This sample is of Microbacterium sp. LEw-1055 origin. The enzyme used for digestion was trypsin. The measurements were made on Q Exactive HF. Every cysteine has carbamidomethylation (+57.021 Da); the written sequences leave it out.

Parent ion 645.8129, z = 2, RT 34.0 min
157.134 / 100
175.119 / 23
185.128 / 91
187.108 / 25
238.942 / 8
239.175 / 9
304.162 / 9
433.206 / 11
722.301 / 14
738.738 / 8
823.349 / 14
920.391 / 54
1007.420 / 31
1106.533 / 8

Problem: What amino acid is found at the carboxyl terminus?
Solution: Residue: arginine (R).

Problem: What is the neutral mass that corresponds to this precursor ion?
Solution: It comes to 1289.611 Da, via (m/z − 1.00728) × 2.

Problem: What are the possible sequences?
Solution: ALVSPTSSDEER [secure, 99%]

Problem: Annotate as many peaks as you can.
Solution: 157.134 is a_2, 185.128 is b_2, 920.391 is y_8, 1007.420 is y_9, 187.108 is internal VS, 175.119 is y_1, 823.349 is y_7, 722.301 is y_6, 433.206 is y_3, 304.162 is y_2

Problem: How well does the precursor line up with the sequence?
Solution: Theoretical m/z 645.8122; mass error +1.0 ppm.

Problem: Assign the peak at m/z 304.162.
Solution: m/z 304.162 = y_2; the last 2 residues (ER), charge 1+.

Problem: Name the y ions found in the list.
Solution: y1, y2, y3, y6, y7, y8 and y9.

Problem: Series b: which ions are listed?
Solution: b2.